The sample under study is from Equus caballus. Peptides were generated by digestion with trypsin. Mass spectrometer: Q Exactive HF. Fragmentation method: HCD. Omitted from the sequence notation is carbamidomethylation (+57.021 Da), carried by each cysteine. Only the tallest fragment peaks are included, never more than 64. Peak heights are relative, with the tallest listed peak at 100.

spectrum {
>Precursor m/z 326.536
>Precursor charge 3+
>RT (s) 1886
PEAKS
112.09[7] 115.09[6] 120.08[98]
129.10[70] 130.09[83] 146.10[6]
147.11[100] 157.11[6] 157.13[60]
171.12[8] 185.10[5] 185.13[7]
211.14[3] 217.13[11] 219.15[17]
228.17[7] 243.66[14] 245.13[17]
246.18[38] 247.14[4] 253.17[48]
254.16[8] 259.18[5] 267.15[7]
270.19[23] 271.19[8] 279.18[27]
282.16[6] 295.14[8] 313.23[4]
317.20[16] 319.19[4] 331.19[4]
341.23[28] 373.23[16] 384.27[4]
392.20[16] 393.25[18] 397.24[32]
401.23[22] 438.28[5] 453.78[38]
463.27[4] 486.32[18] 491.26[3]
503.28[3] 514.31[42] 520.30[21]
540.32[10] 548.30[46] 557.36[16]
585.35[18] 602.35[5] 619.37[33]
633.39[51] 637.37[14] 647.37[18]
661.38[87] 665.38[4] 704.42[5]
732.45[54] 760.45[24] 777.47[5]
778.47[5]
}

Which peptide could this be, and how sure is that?
ALRPFFVK [0.99]

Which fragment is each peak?
112.09 [imm(R-NH3)]; 120.08 [imm(F)]; 129.10 [y1-H2O]; 130.09 [y1-NH3]; 147.11 [y1]; 157.13 [a2]; 171.12 [b3++]; 185.13 [b2]; 217.13 [internal-PF-CO]; 219.15 [internal-FV-CO]; 228.17 [y2-H2O]; 245.13 [internal-PF]; 246.18 [y2]; 247.14 [internal-FV]; 267.15 [internal-FF-CO]; 270.19 [internal-LR]; 295.14 [internal-FF]; 313.23 [a3]; 319.19 [y5++]; 341.23 [b3]; 392.20 [internal-PFF]; 393.25 [y3]; 397.24 [y6++]; 401.23 [internal-RPF]; 438.28 [b4]; 453.78 [y7++]; 491.26 [internal-PFFV]; 514.31 [internal-LRPF]; 540.32 [y4]; 548.30 [internal-RPFF]; 557.36 [a5]; 585.35 [b5]; 637.37 [y5]